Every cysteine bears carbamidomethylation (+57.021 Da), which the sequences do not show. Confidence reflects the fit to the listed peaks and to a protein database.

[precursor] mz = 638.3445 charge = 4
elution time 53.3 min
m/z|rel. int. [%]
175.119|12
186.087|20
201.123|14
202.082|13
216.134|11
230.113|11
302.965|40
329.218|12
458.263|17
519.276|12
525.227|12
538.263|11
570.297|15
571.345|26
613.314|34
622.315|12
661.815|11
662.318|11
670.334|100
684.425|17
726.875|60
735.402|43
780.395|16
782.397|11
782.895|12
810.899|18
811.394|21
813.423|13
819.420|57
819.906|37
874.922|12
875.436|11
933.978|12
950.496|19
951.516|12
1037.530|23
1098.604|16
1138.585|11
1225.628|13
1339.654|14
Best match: ISKEILTQGQINSTSGLNKESFR, 0.99
Mods: none
Theoretical neutral mass: 2549.3449 Da
Mass error: +1.6 ppm
Backbone bonds with an ion: 15 of 22
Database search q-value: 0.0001
Taxon: Homo sapiens
Observed mass: 2549.349 Da
Residues whose order the peaks leave open: I1-S2, T7-Q8, G9-Q10, G16-L17, N18-K19, E20-F22
Fragment matches: y12(2+) = 670.334, y13(2+) = 726.875, y15(2+) = 819.420, y11(2+) = 613.314, b5 = 571.345, y9 = 1037.530, y15-17(2+)+i = 811.394, int QG = 186.087, y8 = 950.496, y15-17(2+) = 810.899, b4 = 458.263, b6 = 684.425, y6 = 780.395, b10 = 1098.604, y12 = 1339.654, b2 = 201.123, int NS = 202.082, y11 = 1225.628, y16-17(2+) = 874.922, y9(2+) = 519.276, y14-17(2+)+i = 782.895, y17(2+) = 933.978, y1 = 175.119, b3 = 329.218, y12-17(2+)+i = 662.318, y10 = 1138.585, int SK = 216.134, y12-17(2+) = 661.815, int TQ = 230.113, y4 = 538.263, y14-17(2+) = 782.397

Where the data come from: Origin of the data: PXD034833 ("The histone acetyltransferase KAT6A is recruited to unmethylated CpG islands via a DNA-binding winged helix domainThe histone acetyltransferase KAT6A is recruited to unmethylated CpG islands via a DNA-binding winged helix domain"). The sample was prepared from Homo sapiens. Sample details: strain: HEK293; material: cells; extract: FLAG immunoprecipitation. Digest: trypsin. These are HCD spectra acquired on Q Exactive HF.